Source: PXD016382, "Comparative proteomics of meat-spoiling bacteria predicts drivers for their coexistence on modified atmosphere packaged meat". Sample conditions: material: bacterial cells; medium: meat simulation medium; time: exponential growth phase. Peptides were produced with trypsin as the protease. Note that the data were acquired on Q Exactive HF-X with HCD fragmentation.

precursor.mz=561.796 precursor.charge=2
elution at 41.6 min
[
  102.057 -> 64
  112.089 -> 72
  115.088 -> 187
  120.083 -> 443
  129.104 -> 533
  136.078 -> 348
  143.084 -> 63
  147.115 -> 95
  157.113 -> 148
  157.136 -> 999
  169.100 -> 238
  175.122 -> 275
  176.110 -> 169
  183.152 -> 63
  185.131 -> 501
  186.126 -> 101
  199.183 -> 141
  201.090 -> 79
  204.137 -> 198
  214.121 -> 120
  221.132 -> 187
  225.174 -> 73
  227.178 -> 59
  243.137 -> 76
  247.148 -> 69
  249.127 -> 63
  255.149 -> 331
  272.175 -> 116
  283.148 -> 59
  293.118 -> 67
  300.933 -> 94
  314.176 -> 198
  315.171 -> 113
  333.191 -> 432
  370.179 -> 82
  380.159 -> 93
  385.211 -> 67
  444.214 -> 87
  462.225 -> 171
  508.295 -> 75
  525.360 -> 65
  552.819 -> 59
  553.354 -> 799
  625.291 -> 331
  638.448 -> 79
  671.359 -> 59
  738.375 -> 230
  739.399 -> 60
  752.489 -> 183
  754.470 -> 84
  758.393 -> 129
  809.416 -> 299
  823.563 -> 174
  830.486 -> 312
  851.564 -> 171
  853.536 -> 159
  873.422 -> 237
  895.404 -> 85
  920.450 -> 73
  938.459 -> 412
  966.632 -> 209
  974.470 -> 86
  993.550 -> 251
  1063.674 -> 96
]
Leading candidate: ALEALYEEGK
How sure: very strong
Other possibilities: none
Mods: none
Elemental formula: C50H79N11O18
Calculated monoisotopic mass: 1121.5605 Da
Cleavages seen: 7 of 9
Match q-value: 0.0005
Precursor neutral mass: 1121.577 Da
Peaks accounted for:
- 102.06: immonium E
- 129.10: y1-18
- 136.08: immonium Y
- 147.12: y1
- 157.14: a2
- 185.13: b2
- 186.13: y2-18
- 204.14: y2
- 314.18: b3
- 315.17: y3-18
- 385.21: b4
- 444.21: y4-18
- 462.23: y4
- 625.29: y5
- 738.38: y6
- 809.42: y7
- 920.45: y8-18
- 938.46: y8
Another precursor seems to contribute: FTDSYGYIR, 2+, precursor 561.27. Ions: y1 175.12, b2 249.13, y4 508.30, y5 671.36, y6 758.39, y7 873.42, y8 974.47